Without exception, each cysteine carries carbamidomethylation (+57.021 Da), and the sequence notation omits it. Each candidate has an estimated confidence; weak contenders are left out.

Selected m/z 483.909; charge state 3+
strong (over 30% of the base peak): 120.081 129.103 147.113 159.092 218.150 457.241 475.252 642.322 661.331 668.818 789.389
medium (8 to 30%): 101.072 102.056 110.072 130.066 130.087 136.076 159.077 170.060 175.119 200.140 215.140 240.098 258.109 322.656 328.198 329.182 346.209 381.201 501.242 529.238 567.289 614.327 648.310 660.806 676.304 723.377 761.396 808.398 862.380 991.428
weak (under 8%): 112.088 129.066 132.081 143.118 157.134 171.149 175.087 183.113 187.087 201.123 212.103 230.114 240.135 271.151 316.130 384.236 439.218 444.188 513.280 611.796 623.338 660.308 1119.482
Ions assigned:
imm F 120.081
imm W 159.092
y1-H2O 129.103
b5 642.322
y1 147.113
y10 2+ 668.818
y5 661.331
y4 475.252
y2 218.150
b6 789.389
y4-H2O 457.241
y1-NH3 130.087
y3-NH3 329.182
a5 614.327
int NREE 529.238
imm E 102.056
y3 346.209
y3-H2O 328.198
imm Q 101.072
y6 808.398
a6 761.396
int EQ-H2O 240.098
int EQ 258.109
a2 200.140
y10-NH3 2+ iso1 660.806
y5-NH3 2+ 322.656
b4 513.280
y10-NH3 2+ 660.308
int WE 316.130
y9 2+ 611.796
b3 384.236
y2-NH3 201.123
imm R-NH3 112.088
int WEQ 444.188
int NR 271.151
int EQ-CO 230.114
Candidates:
1. INREEFWEQAK (99%)
Mods: none
Formula: C65H96N18O20
Calculated monoisotopic mass: 1448.7048 Da
Share of listed intensity explained: 75%
Protein match: Drebrin (dbn1, A0A8P4KQN4)
Species: Dicentrarchus labrax
Residues whose order the peaks leave open: none

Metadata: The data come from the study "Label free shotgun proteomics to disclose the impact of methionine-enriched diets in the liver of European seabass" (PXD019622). This one is from Dicentrarchus labrax. Conditions of this sample: material: liver; time: 85 days of feeding. Cleavage enzyme: trypsin. Mass spectrometer: Q Exactive.